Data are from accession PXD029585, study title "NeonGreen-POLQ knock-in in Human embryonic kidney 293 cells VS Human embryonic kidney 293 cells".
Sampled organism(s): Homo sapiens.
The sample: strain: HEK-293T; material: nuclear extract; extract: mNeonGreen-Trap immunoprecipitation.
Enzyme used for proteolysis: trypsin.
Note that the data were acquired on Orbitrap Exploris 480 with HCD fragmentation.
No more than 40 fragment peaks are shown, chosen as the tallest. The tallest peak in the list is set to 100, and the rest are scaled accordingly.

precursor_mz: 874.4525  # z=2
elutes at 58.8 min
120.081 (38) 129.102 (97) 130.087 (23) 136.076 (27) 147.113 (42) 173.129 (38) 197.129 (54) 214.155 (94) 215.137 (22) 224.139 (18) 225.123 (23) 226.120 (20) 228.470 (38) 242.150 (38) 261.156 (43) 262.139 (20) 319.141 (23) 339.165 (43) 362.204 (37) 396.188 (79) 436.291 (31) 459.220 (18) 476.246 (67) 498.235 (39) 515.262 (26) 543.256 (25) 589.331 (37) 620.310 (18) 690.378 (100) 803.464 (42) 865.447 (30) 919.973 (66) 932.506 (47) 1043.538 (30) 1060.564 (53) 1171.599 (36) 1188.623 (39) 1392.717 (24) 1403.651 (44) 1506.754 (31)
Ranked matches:
1. QLNGFQQEITLNTNK - 0.99
Modified residues: none; Monoisotopic mass: 1746.8901 Da; Explained intensity: 77%; Cleavages seen: 12 of 14; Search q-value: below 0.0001; Taxon: Homo sapiens; Measured neutral mass: 1746.890 Da; Residues whose order the peaks leave open: Q1-L2, G4-F5
Identified fragments: 147.11 = y1 +K; 261.16 = y2 +N; 362.20 = y3 +T; 476.25 = y4 +N; 589.33 = y5 +L; 690.38 = y6 +T; 803.46 = y7 +I; 932.51 = y8 +E; 1060.56 = y9 +Q; 1188.62 = y10 +Q; 1392.72 = y12 +GF; 1506.75 = y13 +N; 242.15 = b2 +QL; 129.10 = y1-H2O; 130.09 = y1-NH3; 459.22 = y4-NH3; 1043.54 = y9-NH3; 1171.60 = y10-NH3; 224.14 = b2-H2O; 225.12 = b2-NH3; 339.17 = b3-NH3; 396.19 = b4-NH3; 543.26 = b5-NH3; 214.16 = a2; 865.45 = prec-H2O^2+; 197.13 = int IT-H2O; 215.14 = int IT; 319.14 = int NGF; 120.08 = imm F